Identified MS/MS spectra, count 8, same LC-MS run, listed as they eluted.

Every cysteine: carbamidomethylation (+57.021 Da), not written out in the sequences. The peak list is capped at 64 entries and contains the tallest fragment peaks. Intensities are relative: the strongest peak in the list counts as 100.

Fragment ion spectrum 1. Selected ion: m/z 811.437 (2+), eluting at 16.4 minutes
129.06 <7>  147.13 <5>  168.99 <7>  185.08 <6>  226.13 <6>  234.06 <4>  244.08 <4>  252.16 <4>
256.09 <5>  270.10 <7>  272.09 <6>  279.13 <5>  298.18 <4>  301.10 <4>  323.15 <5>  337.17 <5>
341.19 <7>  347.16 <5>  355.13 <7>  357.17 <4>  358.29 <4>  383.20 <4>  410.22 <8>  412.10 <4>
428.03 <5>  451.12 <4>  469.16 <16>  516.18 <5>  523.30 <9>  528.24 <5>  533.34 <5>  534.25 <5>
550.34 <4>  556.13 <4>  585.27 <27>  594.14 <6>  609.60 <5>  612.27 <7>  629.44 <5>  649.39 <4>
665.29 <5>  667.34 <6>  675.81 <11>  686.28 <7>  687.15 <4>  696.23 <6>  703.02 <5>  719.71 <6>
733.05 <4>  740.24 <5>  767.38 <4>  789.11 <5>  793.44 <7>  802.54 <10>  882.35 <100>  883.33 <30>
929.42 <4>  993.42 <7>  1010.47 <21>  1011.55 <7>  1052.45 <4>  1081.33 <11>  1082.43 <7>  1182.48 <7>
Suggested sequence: LASPATAQPVTPNAAGR, 99%
Modified residues: none
Marked peaks: b2 (185.08); a3 (244.08); b3 (272.09); a4 (341.19); y4-NH3 (357.17); a5 (412.10); b6-H2O (523.30); y6 (585.27); b7 (612.27); y14++ (675.81); y7 (686.28); b8 (740.24); y8-H2O (767.38); parent-H2O++ (802.54); y9 (882.35); y9 isotope (883.33); y10-NH3 (993.42); y10 (1010.47); y10 isotope (1011.55); y11 (1081.33); y11 isotope (1082.43); y12 (1182.48)

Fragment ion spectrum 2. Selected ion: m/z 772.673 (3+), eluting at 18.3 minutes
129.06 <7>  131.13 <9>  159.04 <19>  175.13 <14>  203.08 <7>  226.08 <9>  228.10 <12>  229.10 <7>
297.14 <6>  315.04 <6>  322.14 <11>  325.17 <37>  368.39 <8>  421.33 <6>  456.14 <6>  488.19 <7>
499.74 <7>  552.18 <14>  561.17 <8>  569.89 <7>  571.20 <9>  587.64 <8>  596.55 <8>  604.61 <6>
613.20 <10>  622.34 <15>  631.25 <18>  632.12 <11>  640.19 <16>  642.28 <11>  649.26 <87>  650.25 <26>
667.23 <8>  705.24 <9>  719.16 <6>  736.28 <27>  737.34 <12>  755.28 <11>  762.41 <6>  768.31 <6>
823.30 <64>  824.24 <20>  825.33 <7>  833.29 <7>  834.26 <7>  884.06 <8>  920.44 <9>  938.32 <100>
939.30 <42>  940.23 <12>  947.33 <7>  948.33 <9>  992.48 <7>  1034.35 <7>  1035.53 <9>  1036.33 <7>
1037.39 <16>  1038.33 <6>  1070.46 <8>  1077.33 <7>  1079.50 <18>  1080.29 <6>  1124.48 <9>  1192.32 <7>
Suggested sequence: ASSSTDRQDEDSVDSSPMVFR, 99%
Modified residues: none
Marked peaks: b2 (159.04); y1 (175.13); b3-H2O (228.10); b4-H2O (315.04); y2 (322.14); y5++ (325.17); y4 (552.18); b11-H2O++ (587.64); y5-H2O or b12-H2O++ (631.25); b12++ (640.19); y5 (649.26); y5 isotope (650.25); b7 (705.24); y6 (736.28); y6 isotope (737.34); y7 (823.30); y7 isotope (824.24); b8 (833.29); y8 (938.32); y8 isotope (939.30); b9 or b18++ (948.33); y17++ (992.48); y9 (1037.39); y9 isotope (1038.33); y19-H2O++ (1070.46); b10 (1077.33); y19++ (1079.50); y10 (1124.48); b11 (1192.32)

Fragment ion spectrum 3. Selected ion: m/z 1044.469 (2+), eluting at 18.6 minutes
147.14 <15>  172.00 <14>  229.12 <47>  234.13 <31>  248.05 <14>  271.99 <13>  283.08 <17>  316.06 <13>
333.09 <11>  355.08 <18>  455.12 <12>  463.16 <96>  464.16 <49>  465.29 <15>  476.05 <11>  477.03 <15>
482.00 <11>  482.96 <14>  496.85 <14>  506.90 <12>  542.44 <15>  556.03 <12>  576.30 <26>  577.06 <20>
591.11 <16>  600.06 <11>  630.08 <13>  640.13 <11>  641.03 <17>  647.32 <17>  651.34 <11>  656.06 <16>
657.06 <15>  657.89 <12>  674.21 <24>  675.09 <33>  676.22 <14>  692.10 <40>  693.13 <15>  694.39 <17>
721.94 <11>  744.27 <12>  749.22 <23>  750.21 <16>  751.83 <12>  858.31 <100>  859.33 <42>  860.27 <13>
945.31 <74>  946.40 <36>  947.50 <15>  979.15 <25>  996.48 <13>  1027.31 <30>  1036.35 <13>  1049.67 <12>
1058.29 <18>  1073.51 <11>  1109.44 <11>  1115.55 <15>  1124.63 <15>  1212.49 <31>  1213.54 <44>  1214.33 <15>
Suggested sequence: NNSCDTPSPGISPNAIGGDSK, 99%
Modified residues: only the fixed ones
Marked peaks: y1 (147.14); b2 (229.12); y2 (234.13); b3 (316.06); y5 (463.16); b4 (476.05); y6 (576.30); b5 (591.11); y7 (647.32); b6-H2O (674.21); b6-NH3 (675.09); b6-NH3 isotope (676.22); b6 (692.10); b6 isotope (693.13); y8-NH3 (744.27); y9 (858.31); y9 isotope (859.33); y10 (945.31); y10 isotope (946.40); y11 (1058.29); y12 (1115.55); y13 (1212.49)

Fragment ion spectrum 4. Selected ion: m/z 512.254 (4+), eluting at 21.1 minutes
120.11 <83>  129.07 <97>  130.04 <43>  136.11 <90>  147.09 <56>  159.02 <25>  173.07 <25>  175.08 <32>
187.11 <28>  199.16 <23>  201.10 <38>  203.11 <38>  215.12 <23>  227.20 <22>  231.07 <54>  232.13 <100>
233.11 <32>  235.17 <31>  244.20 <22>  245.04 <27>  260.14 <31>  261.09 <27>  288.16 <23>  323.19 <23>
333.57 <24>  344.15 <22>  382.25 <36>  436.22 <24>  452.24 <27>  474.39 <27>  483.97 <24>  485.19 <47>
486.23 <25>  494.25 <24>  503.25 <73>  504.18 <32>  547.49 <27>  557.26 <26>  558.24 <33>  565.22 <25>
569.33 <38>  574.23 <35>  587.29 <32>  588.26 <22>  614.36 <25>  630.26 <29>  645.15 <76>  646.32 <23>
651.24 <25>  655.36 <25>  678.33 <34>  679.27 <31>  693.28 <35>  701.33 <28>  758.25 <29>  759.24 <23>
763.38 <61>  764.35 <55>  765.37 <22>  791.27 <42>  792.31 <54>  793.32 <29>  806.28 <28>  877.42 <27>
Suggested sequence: IFKQDEGIDELLCSHNK, 99%
Modified residues: only the fixed ones
Marked peaks: imm F (120.11); y1-H2O (129.07); y1 (147.09); y5++ (323.19); y7++ (436.22); y4 (485.19); y9++ (558.24); b5-H2O (614.36); y5 (645.15); y5 isotope (646.32); b12++ (701.33); y6 (758.25)

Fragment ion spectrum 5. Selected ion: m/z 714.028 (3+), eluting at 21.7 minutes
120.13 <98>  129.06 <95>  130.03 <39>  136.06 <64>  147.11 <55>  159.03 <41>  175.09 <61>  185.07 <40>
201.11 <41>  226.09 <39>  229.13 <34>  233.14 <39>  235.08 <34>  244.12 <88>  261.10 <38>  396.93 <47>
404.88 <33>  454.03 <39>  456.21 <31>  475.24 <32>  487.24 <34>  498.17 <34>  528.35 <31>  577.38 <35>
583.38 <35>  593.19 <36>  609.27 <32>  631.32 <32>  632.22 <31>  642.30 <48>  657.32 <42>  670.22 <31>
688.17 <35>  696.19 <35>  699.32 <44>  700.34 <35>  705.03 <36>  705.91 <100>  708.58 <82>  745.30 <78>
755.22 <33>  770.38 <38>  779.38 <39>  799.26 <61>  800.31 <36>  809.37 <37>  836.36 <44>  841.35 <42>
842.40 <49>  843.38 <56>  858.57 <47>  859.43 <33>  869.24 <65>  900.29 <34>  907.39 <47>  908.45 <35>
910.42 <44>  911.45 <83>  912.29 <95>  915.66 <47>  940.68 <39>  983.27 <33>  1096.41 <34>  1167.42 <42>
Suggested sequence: VHDHSFLAFNNLNQNTLR, 90%
Modified residues: none
Marked peaks: imm F (120.13); y1 (175.09); y5 (631.32); b11++ (642.30); y6 (745.30); b7 (836.36); y7 (858.57); y7 isotope (859.43); b8 (907.39); b8 isotope (908.45)

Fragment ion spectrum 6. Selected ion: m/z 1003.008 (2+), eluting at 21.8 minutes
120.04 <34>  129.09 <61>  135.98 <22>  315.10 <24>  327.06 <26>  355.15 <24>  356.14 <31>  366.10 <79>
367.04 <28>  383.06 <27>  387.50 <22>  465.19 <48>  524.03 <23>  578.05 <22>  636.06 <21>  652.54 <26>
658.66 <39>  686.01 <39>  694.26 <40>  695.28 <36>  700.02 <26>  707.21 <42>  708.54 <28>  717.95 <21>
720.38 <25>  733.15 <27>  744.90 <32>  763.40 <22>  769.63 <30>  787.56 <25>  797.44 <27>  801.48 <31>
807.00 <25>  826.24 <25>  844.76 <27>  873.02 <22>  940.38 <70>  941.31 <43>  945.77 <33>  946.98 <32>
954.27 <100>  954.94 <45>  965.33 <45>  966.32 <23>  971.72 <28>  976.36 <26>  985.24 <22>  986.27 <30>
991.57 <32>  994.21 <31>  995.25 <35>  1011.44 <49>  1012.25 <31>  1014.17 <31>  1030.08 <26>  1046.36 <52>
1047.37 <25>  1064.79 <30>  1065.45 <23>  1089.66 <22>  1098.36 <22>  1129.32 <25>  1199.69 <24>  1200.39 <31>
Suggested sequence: DLHVEISTVAPPAEAYHR, 90%
Modified residues: none
Marked peaks: imm Y (135.98); b3 (366.10); b3 isotope (367.04); b4 (465.19); b6 (707.21); y7-NH3 (826.24); y8 (940.38); y8 isotope (941.31); y17++ (945.77); b9-H2O (976.36); parent-H2O++ (994.21); y9 (1011.44); y9 isotope (1012.25); b10 (1065.45)

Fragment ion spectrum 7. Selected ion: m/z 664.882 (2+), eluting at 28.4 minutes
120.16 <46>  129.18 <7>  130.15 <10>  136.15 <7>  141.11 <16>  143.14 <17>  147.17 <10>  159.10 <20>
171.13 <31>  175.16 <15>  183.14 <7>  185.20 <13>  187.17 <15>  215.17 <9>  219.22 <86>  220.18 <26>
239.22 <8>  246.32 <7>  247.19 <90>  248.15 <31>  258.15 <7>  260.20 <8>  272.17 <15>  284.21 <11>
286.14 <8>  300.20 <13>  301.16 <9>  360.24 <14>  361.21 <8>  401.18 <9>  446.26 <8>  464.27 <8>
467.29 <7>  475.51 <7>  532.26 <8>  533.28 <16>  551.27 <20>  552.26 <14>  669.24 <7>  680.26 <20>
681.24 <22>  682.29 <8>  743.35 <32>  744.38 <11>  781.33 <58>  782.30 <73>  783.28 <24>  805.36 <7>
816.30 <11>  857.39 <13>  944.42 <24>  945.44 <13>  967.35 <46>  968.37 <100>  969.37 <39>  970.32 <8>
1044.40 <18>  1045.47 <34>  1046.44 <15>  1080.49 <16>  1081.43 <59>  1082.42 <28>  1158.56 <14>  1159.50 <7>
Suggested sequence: VALTSNPISWIK, 90%
Modified residues: none
Marked peaks: y1-H2O (129.18); a2 (143.14); y1 (147.17); imm W (159.10); b2 (171.13); y2 (260.20); b3 (284.21); y3 (446.26); y4 (533.28); y6 (743.35); y6 isotope (744.38); y7 (857.39); y8 (944.42); y8 isotope (945.44); y9 (1045.47); y9 isotope (1046.44); y10 (1158.56); y10 isotope (1159.50)

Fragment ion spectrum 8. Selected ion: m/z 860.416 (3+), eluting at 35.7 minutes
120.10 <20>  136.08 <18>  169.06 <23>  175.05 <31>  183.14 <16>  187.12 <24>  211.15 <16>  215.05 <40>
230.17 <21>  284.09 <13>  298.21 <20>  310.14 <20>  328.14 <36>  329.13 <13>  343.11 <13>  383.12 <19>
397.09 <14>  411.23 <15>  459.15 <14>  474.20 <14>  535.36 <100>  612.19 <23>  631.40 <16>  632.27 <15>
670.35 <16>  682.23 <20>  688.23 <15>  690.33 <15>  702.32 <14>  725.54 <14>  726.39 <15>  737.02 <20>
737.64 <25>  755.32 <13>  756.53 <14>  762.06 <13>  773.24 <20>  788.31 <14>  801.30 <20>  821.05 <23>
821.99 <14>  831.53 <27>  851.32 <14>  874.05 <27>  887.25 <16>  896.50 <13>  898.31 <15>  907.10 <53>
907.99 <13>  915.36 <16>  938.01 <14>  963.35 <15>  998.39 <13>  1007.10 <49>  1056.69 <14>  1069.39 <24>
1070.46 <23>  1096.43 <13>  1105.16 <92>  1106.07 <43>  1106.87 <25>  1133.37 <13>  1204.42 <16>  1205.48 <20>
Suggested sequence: LTLLGEQYEQSIADMFQSQSYK, 99%
Modified residues: none
Marked peaks: imm F (120.10); imm Y (136.08); a2 (187.12); b2 (215.05); y2 (310.14); b3 (328.14); y3 (397.09); y5 (612.19); b12++ (688.23); b7 (755.32); y14++ (831.53); y7 (887.25); y9 (1133.37); y10 (1204.42)

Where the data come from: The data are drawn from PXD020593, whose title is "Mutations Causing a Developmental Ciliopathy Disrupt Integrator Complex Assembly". Organisms in this study: Drosophila melanogaster and Homo sapiens. Recorded for this sample: strain: S2. Proteins were digested with trypsin. For these measurements the instrument was Orbitrap Fusion. Fragments were measured at unit resolution, so match them within 0.5 m/z.